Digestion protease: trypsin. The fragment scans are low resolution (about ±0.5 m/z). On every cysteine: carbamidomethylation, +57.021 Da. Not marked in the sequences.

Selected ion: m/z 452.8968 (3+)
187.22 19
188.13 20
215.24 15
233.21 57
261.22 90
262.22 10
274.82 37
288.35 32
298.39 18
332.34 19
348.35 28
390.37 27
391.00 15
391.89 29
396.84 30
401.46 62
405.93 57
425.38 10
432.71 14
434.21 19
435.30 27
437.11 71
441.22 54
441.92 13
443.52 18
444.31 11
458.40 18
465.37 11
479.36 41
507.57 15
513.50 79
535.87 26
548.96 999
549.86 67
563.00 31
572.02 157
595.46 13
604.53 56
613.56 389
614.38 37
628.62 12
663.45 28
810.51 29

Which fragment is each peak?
{"288.35": "y2 +LR", "401.46": "y3 +L", "390.37": "y7++", "513.50": "y9++ +MD", "548.96": "y10++ +A", "613.56": "y11++ +E", "261.22": "b2 +ME", "233.21": "a2", "435.30": "a4"}

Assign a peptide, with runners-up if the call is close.
  MEAMDLAHGLLR | 99%

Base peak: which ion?
Assignment for m/z 548.96: y10++, i.e. the last 10 residues (AMDLAHGLLR), charge 2+.